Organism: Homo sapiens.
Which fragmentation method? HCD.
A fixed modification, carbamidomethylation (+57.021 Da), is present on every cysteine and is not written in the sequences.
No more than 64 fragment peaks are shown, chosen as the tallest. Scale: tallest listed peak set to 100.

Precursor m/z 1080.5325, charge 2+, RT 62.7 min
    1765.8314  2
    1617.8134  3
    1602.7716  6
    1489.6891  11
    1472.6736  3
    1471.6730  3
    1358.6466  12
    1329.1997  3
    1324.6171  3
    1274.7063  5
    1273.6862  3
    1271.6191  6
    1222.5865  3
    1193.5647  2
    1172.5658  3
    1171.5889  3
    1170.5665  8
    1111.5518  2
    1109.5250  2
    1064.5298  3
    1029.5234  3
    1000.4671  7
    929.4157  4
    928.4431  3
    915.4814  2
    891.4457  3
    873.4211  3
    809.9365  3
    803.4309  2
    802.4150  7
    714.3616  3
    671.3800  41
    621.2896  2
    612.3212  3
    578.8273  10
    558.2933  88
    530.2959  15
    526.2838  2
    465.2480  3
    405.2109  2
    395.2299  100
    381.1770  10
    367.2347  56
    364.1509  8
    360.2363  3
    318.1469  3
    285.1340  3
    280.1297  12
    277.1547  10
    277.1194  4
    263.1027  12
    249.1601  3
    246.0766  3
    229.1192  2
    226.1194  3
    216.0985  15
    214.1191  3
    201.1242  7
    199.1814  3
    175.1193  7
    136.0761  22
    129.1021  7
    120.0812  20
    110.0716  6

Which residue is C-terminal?
F = phenylalanine.

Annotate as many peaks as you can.
395.2299 (b4+), 558.2933 (b5+), 367.2347 (a4+), 671.3800 (b6+), 136.0761 (Imm-Y), 120.0812 (Imm-F), 530.2959 (a5+), 216.0985 (int. TN), 280.1297 (y2+), 263.1027 (y2-NH3+), 1358.6466 (y12+), 1489.6891 (y13+), 277.1547 (int. IY), 381.1770 (y3+), 1170.5665 (y10+), 364.1509 (y3-NH3+), 802.4150 (b7+), 1000.4671 (y8+), 1271.6191 (y11+), 110.0716 (Imm-H), 1602.7716 (y14+), 929.4157 (y7+), 285.1340 (int. HF), 249.1601 (int. IY-CO), 1472.6736 (y13-NH3+), 1029.5234 (b10-H2O+), 1471.6730 (y13-H2O+), 1765.8314 (y15+)

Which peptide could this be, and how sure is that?
[-17.0265]-QGLIYLMSTGLAHFTYTNF
Conf.: 99%

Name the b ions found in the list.
b4, b5, b6 and b7.